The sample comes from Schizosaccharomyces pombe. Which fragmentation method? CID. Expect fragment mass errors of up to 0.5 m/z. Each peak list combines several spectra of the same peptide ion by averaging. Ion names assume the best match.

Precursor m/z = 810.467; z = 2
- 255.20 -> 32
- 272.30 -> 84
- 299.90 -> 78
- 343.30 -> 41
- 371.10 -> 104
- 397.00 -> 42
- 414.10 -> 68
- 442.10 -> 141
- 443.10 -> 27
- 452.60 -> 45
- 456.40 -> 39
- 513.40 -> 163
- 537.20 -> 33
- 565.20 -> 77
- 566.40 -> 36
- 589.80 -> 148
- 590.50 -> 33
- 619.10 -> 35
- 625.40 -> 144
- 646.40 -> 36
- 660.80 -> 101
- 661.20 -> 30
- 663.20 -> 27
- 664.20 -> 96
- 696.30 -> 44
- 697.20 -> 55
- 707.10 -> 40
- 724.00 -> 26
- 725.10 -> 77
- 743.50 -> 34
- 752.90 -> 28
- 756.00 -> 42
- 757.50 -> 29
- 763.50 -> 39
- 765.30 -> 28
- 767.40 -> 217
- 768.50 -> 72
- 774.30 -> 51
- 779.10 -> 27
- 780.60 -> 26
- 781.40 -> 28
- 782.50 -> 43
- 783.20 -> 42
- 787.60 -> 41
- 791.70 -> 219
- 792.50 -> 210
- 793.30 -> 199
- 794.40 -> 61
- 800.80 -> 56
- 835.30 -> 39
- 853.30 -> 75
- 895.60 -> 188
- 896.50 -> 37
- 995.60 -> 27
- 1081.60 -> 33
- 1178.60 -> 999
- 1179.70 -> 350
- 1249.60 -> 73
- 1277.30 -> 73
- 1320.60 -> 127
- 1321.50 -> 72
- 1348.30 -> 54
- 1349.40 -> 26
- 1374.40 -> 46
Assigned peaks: 1178.60 (y11); 1179.70 (y11 M+1); 767.40 (y7); 895.60 (y8); 589.80 (y11^2); 625.40 (y12^2); 442.10 (b4); 1320.60 (y13); 371.10 (b3); 660.80 (y13^2); 299.90 (b2); 853.30 (b8); 768.50 (y7 M+1); 1321.50 (y13 M+1); 414.10 (a4); 835.30 (b8-18); 896.50 (y8 M+1); 1081.60 (y10); 443.10 (b4 M+1)
Top candidate: WIAAPSVQPTLLAPR, probability 99%
Modified residues: none | Chemical formula: C76H122N20O19 | Monoisotopic mass: 1618.9195 Da | Organism: Schizosaccharomyces pombe | Stretches of unproven order: W1-I2, S6-V7, P9-R15